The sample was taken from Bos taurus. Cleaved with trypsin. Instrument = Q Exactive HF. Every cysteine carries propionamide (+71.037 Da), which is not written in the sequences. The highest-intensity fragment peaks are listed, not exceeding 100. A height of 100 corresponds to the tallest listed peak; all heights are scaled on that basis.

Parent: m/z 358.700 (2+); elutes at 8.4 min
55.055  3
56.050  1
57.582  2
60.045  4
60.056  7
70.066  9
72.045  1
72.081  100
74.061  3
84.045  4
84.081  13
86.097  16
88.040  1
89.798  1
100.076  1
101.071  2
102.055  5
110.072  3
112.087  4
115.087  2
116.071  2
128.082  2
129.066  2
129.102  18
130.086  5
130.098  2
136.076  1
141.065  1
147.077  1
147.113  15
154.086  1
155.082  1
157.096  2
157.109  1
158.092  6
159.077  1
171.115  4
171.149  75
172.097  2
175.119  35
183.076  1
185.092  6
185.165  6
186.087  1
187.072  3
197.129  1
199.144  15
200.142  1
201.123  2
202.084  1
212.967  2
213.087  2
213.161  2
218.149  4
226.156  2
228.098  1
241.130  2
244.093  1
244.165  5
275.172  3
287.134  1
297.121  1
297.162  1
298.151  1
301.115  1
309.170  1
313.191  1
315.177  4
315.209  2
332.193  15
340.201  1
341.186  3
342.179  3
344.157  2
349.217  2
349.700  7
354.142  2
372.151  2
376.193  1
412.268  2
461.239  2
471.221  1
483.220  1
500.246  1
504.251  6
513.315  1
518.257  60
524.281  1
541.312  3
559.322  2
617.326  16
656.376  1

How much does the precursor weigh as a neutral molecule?
The value is 715.385 Da, the product of (m/z − 1.00728) and 2.

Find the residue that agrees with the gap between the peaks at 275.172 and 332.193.
Measured gap 57.021 versus residue mass 57.021: a match to glycine (G).

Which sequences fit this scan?
VVGEGGAK
Confidence: confident
Could also be: none in contention

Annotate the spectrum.
immonium V at 72.081, immonium E-H2O at 84.045, immonium K-NH3 at 84.081, internal-GA-CO at 101.071, immonium E at 102.055, internal-GA at 129.066, y1-H2O at 129.102, y1-NH3 at 130.086, y1 at 147.113, internal-VG at 157.096, internal-GE-CO at 159.077, a2 at 171.149, internal-GGA at 186.087, internal-GE at 187.072, b2 at 199.144, y2-NH3 at 201.123, y2 at 218.149, internal-GEG at 244.093, y3 at 275.172, internal-GEGG at 301.115, y7++ at 309.170, y4 at 332.193, precursor-H2O++ at 349.700, y5 at 461.239, y6-H2O at 500.246, y6 at 518.257, y7 at 617.326

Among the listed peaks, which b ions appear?
b2.